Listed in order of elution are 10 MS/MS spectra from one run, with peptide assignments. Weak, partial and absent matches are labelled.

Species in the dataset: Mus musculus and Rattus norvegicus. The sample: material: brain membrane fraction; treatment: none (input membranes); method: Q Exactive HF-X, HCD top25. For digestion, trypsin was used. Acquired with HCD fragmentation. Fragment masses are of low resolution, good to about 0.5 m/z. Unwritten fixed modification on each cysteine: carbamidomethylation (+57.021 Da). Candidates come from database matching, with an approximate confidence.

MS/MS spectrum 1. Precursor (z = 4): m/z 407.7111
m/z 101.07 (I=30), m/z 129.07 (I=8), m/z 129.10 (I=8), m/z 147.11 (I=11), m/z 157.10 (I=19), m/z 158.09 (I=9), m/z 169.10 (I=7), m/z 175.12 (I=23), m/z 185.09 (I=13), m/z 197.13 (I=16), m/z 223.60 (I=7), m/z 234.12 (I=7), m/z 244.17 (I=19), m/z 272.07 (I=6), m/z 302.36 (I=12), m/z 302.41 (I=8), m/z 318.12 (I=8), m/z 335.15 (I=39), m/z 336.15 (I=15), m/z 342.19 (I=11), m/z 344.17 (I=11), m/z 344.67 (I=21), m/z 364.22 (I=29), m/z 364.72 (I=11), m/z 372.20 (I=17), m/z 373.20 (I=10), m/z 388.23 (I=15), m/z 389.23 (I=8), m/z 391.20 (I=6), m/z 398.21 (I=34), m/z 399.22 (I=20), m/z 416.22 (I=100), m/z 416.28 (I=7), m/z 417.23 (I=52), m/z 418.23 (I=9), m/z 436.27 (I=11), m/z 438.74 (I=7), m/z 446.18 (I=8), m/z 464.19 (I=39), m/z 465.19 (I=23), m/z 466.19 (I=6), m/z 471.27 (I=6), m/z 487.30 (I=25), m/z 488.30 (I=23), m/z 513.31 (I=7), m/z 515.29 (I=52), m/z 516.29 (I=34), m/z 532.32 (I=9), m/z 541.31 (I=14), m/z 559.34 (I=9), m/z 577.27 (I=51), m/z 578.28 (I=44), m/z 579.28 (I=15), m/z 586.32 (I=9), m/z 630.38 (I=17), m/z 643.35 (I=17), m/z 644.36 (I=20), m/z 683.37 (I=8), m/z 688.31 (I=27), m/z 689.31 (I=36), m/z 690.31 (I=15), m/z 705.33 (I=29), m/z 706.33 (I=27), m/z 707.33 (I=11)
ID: [Acetyl]-MAATAQQSPPSVGGKR
ID confidence: probable, 90%
Fragment ions:
ion	m/z
y1-18	157.10
y1	175.12
y6^2	302.36
y3-18	342.19
b8^2	416.22
y4 or b4	417.23
b10^2	513.31
y5	516.29
y6-17	586.32
y7-17 or y14-18^2	683.37

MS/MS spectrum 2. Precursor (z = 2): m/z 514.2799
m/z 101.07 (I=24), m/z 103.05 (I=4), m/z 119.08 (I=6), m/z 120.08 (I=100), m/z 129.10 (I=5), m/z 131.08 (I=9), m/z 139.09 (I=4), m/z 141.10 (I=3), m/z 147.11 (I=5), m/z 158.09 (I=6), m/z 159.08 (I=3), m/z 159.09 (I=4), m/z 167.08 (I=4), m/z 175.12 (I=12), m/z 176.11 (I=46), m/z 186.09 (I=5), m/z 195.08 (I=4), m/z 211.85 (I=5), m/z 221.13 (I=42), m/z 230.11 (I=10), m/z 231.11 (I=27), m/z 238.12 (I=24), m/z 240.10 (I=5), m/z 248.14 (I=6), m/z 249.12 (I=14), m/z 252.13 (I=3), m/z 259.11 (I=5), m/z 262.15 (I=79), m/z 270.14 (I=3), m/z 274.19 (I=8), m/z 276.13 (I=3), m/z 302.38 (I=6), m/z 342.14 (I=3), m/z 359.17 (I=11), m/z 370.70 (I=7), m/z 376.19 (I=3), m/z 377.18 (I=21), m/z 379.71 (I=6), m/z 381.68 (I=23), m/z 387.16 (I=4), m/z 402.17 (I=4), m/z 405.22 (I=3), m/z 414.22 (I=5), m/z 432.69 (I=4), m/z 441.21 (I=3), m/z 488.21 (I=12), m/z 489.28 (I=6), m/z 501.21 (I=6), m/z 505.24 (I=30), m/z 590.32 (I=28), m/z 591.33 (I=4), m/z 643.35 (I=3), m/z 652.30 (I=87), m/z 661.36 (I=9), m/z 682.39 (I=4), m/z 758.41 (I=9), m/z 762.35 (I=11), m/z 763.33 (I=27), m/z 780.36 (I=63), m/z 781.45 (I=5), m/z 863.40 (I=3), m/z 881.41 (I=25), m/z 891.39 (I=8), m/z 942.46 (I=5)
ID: no peptide assigned

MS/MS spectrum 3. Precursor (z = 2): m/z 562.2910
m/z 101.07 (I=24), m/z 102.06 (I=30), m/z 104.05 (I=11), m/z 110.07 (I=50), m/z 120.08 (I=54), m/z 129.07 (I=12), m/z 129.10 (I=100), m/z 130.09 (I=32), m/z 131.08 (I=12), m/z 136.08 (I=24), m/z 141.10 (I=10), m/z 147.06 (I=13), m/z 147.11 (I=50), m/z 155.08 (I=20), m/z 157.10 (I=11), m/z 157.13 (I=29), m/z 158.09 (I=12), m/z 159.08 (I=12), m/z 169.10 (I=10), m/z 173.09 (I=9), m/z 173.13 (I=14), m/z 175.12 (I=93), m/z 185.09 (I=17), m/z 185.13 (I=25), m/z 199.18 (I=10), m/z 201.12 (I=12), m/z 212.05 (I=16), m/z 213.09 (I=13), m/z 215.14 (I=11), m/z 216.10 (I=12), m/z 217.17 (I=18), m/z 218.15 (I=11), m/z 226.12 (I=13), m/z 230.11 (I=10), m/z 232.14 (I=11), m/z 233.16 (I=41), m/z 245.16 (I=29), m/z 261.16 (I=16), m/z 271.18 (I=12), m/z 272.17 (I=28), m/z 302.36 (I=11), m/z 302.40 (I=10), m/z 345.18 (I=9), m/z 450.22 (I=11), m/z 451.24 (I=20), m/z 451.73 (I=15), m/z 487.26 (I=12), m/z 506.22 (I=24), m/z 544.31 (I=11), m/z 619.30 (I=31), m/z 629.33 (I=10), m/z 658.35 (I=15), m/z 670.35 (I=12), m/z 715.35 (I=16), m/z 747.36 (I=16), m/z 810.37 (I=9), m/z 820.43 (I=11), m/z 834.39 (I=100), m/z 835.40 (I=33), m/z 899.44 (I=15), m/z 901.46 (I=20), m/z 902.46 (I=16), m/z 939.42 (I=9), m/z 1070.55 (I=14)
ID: ESSFQELKR
ID confidence: likely, 65%
Fragment ions:
ion	m/z
a1	102.06
imm F	120.08
y1-18	157.13
y1	175.12
b2-18	199.18
b2	217.17
b4	451.24
y6	820.43

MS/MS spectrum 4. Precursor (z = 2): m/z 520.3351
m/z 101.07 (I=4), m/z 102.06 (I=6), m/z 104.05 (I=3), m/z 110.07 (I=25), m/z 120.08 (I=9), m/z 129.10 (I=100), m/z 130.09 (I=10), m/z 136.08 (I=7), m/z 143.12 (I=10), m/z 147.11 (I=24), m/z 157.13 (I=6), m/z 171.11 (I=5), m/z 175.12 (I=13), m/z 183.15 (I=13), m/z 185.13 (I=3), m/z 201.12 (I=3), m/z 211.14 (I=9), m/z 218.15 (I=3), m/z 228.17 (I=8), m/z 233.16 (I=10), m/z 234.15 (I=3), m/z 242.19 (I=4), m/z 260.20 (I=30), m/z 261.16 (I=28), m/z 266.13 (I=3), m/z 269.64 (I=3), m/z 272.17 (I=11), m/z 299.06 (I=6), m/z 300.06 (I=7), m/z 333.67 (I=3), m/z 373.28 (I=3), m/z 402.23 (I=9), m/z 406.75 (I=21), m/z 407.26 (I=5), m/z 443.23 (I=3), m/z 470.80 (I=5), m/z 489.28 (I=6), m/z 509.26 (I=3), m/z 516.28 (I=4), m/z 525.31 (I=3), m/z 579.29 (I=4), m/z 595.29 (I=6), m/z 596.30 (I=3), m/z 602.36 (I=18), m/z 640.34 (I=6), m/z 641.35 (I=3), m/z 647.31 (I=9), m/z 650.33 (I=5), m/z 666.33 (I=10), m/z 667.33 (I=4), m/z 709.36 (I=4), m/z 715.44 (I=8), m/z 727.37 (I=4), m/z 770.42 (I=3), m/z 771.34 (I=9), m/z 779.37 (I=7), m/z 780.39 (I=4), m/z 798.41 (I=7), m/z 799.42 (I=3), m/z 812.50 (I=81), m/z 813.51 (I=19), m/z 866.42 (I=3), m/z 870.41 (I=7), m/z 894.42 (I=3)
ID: QLAKKPLNK
ID confidence: probable, 90%
Alternatives: VKPLLNSIR [unlikely, 5%]
Another sequence also explains some of the peaks.
Fragment ions (best match):
ion	m/z
a1	101.07
y1-18	129.10
y1	147.11
b2	242.19
b6	666.33
b6 13C	667.33
y6	727.37
b7	779.37
b7 13C	780.39
y7	798.41
y7 13C	799.42

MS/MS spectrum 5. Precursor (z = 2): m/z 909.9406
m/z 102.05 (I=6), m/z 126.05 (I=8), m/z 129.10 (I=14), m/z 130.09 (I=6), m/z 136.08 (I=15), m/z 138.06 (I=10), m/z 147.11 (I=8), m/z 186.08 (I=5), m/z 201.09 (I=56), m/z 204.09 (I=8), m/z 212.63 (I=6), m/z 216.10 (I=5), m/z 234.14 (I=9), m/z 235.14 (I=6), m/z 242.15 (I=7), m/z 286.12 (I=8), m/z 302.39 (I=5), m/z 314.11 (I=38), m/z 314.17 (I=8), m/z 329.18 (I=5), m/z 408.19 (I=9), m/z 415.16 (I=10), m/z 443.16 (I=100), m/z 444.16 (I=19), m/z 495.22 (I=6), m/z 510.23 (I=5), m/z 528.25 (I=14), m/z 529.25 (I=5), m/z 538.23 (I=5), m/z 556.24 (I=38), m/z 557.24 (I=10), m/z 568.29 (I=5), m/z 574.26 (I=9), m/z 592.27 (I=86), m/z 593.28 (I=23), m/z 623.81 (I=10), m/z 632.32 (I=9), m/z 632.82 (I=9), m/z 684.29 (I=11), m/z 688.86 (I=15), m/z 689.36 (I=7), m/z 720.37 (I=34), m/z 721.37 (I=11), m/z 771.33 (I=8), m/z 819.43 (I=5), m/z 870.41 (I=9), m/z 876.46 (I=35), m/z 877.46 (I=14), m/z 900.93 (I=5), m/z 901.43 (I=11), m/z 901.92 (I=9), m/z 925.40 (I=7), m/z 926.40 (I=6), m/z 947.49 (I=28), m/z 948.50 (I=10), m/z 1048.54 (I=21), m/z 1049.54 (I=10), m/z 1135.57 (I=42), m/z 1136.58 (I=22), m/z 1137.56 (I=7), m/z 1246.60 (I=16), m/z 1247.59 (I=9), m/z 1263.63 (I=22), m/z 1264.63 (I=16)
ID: IEAEIQGAVEACLCQK
ID confidence: probable, 90%
Fragment ions:
ion	m/z
y1-18	129.10
y1	147.11
a3	286.12
b3	314.11
a4	415.16
b4	443.16
b4 13C	444.16
y8-18^2	495.22
a5	528.25
b5-18	538.23
b5	556.24
b5 13C	557.24
y10^2	568.29
y11^2	632.32
b6	684.29
y12^2	688.86
prec-18^2	900.93
prec-17^2	901.92
y10	1135.57
y10 13C	1136.58
y11-17	1246.60
y11-17 13C	1247.59
y11	1263.63
y11 13C	1264.63

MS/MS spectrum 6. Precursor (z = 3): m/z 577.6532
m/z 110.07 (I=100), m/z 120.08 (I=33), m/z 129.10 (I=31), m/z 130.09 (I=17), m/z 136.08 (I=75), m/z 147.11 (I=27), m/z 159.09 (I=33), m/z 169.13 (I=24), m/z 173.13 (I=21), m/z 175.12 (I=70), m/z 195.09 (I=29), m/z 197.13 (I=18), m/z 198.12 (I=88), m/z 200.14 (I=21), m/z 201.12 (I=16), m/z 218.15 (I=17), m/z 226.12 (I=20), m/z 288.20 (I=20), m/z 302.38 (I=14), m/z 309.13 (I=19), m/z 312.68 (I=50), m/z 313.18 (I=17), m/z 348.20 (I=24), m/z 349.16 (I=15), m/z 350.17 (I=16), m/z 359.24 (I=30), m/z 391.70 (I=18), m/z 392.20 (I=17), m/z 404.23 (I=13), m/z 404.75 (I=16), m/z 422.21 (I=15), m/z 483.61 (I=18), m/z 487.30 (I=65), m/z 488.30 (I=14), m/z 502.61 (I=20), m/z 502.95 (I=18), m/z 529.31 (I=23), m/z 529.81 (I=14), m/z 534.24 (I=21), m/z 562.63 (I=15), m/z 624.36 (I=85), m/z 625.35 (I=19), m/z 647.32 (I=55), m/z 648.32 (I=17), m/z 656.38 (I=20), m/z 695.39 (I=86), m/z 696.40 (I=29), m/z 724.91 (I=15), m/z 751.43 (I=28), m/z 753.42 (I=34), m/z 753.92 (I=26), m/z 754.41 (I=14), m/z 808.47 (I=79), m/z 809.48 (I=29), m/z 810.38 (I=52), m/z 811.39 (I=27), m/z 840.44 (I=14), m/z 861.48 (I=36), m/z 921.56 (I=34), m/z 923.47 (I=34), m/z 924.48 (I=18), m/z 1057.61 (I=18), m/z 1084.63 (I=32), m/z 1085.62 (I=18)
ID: ARQVELLLVADSSMAK
ID confidence: probable, 90%
Fragment ions:
ion	m/z
y1-18	129.10
y1	147.11
y3^2	175.12
a2 or y2-18	200.14
y2	218.15
y8^2	404.75
b9-18^2	502.95
y8	808.47
y8 13C	809.48
b7	810.38
b7 13C	811.39
y9	921.56
b8	923.47
b8 13C	924.48

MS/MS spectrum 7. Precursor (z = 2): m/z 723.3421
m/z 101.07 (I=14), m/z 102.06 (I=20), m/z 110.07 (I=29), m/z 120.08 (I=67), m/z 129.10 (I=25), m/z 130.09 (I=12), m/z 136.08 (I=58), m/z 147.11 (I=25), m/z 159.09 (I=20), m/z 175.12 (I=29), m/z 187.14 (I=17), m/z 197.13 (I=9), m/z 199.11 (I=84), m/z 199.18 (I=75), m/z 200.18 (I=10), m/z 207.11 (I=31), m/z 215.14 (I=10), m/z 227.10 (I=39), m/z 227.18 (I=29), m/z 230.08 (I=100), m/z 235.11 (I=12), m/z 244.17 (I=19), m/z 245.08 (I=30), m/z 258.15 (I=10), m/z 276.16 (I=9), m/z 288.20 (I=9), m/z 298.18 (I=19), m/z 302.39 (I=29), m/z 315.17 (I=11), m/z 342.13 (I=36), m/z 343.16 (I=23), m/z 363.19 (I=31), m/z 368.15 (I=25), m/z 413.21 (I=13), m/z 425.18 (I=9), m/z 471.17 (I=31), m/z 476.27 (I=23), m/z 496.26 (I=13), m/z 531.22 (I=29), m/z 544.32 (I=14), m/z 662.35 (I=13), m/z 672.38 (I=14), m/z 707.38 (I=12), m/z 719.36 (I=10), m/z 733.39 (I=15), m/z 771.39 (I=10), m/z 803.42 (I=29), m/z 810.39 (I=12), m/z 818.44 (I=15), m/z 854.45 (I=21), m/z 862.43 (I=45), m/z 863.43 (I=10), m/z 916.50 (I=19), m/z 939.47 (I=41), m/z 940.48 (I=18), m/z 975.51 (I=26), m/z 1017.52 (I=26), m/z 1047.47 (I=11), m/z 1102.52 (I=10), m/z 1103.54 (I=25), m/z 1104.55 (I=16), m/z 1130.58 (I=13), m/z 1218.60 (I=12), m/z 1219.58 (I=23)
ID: ARDQGNDSASTAPR
ID confidence: probable, 90%
Fragment ions:
ion	m/z
y1	175.12
a3	315.17
b3 or y3	343.16
b4	471.17
y5	531.22
y7-17	672.38
y10	975.51
y11 or b11	1103.54
y12	1218.60

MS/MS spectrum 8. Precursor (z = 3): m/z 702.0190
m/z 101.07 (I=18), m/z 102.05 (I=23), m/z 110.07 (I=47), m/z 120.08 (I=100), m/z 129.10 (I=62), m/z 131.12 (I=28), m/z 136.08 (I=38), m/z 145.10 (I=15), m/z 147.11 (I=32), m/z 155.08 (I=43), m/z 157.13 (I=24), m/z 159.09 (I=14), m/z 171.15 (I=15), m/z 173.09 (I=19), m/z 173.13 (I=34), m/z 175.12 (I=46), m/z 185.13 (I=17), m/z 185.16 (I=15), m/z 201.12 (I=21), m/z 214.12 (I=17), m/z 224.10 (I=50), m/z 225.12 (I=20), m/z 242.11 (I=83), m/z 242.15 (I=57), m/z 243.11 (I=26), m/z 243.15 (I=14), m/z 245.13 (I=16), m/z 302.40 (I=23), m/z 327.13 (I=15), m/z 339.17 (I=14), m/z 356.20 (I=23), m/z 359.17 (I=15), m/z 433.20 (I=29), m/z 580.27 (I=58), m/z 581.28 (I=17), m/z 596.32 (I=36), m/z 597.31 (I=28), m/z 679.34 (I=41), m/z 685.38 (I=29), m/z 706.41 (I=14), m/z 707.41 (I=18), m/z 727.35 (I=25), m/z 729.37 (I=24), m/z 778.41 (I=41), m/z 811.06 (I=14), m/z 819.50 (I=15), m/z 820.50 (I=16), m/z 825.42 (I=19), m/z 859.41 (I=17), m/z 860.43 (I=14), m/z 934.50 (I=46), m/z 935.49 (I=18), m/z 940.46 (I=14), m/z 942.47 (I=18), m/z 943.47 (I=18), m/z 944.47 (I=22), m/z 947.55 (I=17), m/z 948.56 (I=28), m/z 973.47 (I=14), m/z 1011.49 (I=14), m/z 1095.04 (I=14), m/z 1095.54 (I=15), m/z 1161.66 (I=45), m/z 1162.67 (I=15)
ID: QLAQDESTAITSEQNDILK
ID confidence: possible, 60%
Fragment ions:
ion	m/z
a1	101.07
y1-18	129.10
y1	147.11
a2	214.12
b2-18	224.10
b2	242.11
y3-17	356.20
b11^2	580.27
b6	685.38
y7	859.41
b9	944.47

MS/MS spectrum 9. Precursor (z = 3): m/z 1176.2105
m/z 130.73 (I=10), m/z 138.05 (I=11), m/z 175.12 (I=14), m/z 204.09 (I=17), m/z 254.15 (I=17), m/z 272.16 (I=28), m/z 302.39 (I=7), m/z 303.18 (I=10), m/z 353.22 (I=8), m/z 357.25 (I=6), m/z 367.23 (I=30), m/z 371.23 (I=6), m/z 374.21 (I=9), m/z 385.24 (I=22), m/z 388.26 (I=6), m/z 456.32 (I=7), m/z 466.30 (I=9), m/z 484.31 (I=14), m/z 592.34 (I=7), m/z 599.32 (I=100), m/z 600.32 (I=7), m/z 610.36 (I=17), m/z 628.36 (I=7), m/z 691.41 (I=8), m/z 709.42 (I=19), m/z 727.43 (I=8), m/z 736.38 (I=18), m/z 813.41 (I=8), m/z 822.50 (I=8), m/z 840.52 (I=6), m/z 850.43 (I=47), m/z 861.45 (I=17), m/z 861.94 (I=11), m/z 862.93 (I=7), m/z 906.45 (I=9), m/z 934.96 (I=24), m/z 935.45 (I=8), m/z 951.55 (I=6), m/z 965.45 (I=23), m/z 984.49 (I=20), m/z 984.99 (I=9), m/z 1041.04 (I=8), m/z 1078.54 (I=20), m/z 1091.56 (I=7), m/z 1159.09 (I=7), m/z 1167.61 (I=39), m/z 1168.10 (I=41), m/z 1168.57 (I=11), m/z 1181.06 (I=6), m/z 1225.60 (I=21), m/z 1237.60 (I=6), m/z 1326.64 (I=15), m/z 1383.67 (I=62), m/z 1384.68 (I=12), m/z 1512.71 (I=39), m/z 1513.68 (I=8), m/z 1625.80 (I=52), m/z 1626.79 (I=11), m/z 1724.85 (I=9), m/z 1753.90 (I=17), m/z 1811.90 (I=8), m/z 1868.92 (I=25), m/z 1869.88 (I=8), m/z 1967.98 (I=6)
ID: DGEGACYTSLISDICYPPREDSAYFTGILQK
ID confidence: possible, 60%
Fragment ions:
ion	m/z
y2^2	138.05
y3-17	371.23
y3	388.26
y4-17	484.31
y15^2	861.45
y8-18	951.55
b19^2	1078.54
b11	1167.61
y20^2	1181.06
y11-17	1225.60

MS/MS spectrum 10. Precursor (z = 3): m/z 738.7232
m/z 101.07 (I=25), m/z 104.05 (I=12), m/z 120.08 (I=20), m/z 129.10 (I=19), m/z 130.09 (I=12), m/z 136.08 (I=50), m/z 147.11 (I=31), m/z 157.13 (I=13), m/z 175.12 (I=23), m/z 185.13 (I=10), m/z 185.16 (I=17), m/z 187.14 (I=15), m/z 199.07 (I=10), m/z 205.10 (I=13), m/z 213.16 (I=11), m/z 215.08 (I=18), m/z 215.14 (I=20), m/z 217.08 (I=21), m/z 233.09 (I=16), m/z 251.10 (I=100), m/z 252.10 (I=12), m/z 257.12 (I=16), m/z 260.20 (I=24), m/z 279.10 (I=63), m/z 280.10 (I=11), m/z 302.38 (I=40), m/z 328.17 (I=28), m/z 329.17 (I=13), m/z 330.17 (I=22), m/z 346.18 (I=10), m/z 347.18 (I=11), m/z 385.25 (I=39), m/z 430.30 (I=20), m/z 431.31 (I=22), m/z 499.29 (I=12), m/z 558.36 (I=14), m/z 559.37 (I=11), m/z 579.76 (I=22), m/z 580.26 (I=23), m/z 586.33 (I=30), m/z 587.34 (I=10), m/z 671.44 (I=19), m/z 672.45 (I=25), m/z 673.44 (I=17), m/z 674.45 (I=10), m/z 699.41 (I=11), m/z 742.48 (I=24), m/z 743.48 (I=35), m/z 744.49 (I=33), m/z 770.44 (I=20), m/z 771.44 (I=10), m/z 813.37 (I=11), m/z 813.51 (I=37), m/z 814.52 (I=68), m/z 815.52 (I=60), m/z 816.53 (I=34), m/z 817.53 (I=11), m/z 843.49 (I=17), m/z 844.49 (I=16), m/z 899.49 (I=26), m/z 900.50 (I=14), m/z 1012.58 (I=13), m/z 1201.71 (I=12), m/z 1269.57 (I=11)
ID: SVNERSAFNLPQGRLSPWR
ID confidence: confident, 99%
Fragment ions:
ion	m/z
imm F	120.08
y1-18	157.13
y1	175.12
b2	187.14
b4	430.30
a5	558.36
b5	586.33
b5 13C	587.34
b12^2	672.45
y6	814.52